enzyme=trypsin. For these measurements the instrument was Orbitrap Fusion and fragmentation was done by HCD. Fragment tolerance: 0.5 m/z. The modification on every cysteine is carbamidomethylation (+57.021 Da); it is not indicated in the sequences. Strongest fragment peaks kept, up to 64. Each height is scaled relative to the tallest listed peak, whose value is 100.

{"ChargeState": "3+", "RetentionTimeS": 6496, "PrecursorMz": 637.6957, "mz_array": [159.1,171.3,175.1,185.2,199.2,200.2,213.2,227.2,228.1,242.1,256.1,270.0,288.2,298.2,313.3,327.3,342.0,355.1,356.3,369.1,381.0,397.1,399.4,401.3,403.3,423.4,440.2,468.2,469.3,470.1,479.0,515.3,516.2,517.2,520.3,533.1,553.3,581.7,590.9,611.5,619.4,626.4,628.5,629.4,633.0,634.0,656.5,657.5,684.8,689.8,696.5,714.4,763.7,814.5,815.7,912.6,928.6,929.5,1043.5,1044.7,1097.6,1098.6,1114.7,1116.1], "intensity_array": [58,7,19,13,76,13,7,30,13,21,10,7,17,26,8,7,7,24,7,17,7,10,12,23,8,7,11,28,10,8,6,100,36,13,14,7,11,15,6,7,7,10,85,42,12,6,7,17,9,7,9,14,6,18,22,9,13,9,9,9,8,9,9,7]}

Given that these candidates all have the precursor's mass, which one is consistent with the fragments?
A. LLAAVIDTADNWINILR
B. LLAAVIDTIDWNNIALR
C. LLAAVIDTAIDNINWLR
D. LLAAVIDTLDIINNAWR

A, which is LLAAVIDTADNWINILR.

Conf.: 99%
Ion assignments: 515.3: y4; 628.5: y5; 199.2: a2; 159.1: imm W; 629.4: y5 isotope; 516.2: y4 isotope; 227.2: b2; 298.2: b3; 401.3: y3; 175.1: y1; 814.5: y6; 288.2: y2; 928.6: y7; 185.2: b4^2; 399.4: b8^2; 929.5: y7 isotope; 696.5: b7; 1043.5: y8; 1114.7: y9; 1097.6: b11; 611.5: y5-17